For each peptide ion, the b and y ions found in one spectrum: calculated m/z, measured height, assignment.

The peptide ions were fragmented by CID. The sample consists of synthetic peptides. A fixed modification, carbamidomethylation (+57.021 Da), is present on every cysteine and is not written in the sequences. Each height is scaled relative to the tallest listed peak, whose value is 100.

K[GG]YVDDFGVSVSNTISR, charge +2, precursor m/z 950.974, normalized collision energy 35
375.235	5	y3
406.208	11	b2
476.283	6	y4
505.277	21	b3
563.264	1	b9^2+
583.812	2	y11^2+
590.326	9	y5
620.304	14	b4
656.314	3	b11^2+
677.358	53	y6
698.839	2	y13^2+
713.336	1	b12^2+
735.331	24	b5
748.373	2	y14^2+
763.860	3	b13^2+
776.426	20	y7
829.905	2	y15^2+
863.458	100	y8
882.399	28	b6
939.421	6	b7
962.527	14	y9
1019.548	47	y10
1038.489	49	b8
1125.521	9	b9
1166.616	44	y11
1224.589	24	b10
1281.643	24	y12
1311.622	5	b11
1396.670	40	y13
1425.664	3	b12
1495.739	26	y14
1526.712	3	b13
1639.796	7	b14
1658.802	2	y15
1726.828	3	b15

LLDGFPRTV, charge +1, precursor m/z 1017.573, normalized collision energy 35
472.288	4	y4
676.378	100	y6
791.405	3	y7
799.446	5	b7
900.494	2	b8

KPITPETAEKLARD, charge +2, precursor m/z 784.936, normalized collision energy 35
226.155	1	b2
339.239	5	b3
361.183	3	y3
384.219	1	b7^2+
440.287	20	b4
452.248	2	y8^2+
474.267	6	y4
516.770	1	y9^2+
537.340	3	b5
548.306	1	b10^2+
565.296	16	y10^2+
602.362	14	y5
604.848	1	b11^2+
615.820	26	y11^2+
640.366	2	b12^2+
666.382	5	b6
672.362	13	y12^2+
718.417	53	b13^2+
720.888	90	y13^2+
731.405	9	y6
767.430	55	b7
802.442	9	y7
838.467	3	b8
903.489	12	y8
967.509	10	b9
1032.532	4	y9
1095.604	10	b10
1129.585	100	y10
1208.688	2	b11
1230.632	47	y11
1343.717	17	y12
1440.769	10	y13

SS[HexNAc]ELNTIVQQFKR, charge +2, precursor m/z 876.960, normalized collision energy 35
303.214	4	y2
450.282	19	y3
507.193	3	b3
510.303	3	y8^2+
567.325	17	y9^2+
578.341	27	y4
620.277	2	b4
623.867	43	y10^2+
688.388	30	y11^2+
706.399	60	y5
734.320	2	b5
805.468	100	y6
833.444	60	y12^2+
835.368	5	b6
918.552	31	y7
948.452	2	b7
1019.600	34	y8
1133.643	42	y9
1246.727	20	y10
1303.638	5	b10
1375.769	18	y11
1578.801	6	b12

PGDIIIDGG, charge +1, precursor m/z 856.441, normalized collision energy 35
270.108	17	b3
383.193	20	b4
474.256	4	y5
496.277	43	b5
587.340	3	y6
609.361	44	b6
702.367	1	y7
724.388	100	b7
759.388	2	y8
781.409	10	b8

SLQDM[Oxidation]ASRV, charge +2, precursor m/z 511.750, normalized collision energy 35
201.123	11	b2
274.187	18	y2
329.182	5	b3
361.219	17	y3
411.692	81	y7^2+
432.257	14	y4
444.209	34	b4
453.211	100	b8^2+
468.234	4	y8^2+
579.292	10	y5
591.244	5	b5
662.281	7	b6
694.319	39	y6
749.313	9	b7
822.377	27	y7
905.415	4	b8

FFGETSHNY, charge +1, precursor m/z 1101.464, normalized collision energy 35
433.183	24	y3
481.208	1	b4
520.215	12	y4
582.256	1	b5
621.263	18	y5
669.288	2	b6
750.305	4	y6
806.347	59	b7
807.327	37	y7
920.390	100	b8
954.395	6	y8